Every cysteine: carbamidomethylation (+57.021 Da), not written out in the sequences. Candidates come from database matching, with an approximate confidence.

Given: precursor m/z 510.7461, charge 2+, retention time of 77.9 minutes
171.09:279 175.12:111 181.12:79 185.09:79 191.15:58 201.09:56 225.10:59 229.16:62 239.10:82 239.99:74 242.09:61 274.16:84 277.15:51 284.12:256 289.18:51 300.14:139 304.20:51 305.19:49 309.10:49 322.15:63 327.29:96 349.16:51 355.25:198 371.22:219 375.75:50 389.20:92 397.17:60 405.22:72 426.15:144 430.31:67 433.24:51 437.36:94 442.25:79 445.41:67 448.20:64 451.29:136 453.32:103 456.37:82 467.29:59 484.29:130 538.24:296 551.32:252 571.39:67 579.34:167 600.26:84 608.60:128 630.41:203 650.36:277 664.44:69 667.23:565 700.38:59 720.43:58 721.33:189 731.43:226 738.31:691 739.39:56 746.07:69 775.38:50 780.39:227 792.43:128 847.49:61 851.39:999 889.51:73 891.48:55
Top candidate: MPAAAMCIR (very likely, 90%)
Chemical formula: C41H73N13O11S3
Monoisotopic mass: 1019.4715 Da
Share of listed intensity explained: 20%
Bond coverage: 7 of 8
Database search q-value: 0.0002
Measured neutral mass: 1019.478 Da
Residues the ladder does not order: C7-I8
Interpreted peaks: 175.12 = y1, 201.09 = a2, 229.16 = b2, 300.14 = b3, 371.22 = b4, 430.31 = y3-H2O, 442.25 = b5, 445.41 = y8++, 448.20 = y3, 579.34 = y4, 650.36 = y5, 721.33 = y6, 775.38 = y7-NH3, 792.43 = y7, 889.51 = y8

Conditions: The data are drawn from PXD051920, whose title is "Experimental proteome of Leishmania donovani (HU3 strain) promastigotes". The sample originates from Leishmania donovani. Recorded for this sample: strain: HU3; material: promastigote cells; time: mid-logarithmic growth phase; medium: RPMI with 10% fetal bovine serum and hemin. Proteolysis: trypsin. Instrument for these spectra: LTQ Orbitrap Velos. Fragment tolerance: 0.5 m/z.